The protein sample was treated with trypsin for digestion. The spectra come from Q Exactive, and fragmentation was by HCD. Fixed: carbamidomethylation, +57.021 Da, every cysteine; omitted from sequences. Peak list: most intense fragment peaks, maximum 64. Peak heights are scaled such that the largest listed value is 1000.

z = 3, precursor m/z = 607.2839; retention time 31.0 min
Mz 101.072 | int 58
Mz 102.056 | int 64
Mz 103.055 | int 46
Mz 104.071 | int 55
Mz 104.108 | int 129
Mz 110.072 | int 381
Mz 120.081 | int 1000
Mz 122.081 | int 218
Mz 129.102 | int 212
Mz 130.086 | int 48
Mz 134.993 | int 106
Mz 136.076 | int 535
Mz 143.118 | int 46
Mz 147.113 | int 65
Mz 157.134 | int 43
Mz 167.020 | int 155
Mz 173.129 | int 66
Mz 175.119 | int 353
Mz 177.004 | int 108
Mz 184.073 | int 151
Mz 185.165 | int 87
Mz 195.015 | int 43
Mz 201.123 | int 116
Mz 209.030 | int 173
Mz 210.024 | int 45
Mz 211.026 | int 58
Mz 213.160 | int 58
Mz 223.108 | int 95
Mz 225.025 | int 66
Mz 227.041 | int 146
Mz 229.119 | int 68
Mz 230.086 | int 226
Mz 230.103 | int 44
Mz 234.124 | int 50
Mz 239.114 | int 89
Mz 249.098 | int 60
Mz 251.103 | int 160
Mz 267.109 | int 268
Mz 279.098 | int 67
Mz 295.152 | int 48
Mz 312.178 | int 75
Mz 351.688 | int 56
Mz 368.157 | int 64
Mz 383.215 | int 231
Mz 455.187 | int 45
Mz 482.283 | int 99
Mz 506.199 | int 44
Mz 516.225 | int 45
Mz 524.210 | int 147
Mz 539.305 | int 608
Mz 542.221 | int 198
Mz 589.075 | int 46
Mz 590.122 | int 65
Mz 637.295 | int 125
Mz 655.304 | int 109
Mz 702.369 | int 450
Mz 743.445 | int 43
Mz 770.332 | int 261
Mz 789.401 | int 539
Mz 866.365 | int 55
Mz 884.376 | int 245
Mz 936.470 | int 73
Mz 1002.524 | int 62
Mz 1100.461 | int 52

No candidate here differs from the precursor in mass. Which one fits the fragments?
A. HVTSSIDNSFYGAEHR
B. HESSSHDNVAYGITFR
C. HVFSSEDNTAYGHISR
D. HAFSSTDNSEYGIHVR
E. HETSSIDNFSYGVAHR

E
Counting the matched b and y ions gives 2 for A, 2 for B, 1 for C, 1 for D and 17 for E.

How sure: 99%
Identified fragments:
175.119 y(1)
312.178 y(2)
383.215 y(3)
482.283 y(4)
539.305 y(5)
702.369 y(6)
351.688 y(6)++
789.401 y(7)
936.470 y(8)
267.109 b(2)
368.157 b(3)
455.187 b(4)
542.221 b(5)
655.304 b(6)
770.332 b(7)
884.376 b(8)
516.225 b(9)++
295.152 y(2)-NH3
249.098 b(2)-H2O
524.210 b(5)-H2O
637.295 b(6)-H2O
866.365 b(8)-H2O
1100.461 b(10)-H2O
239.114 a(2)
173.129 SI-CO internal
201.123 SI internal
223.108 SY-CO internal
229.119 ID internal
251.103 SY internal
102.056 E immonium
110.072 H immonium
120.081 F immonium
136.076 Y immonium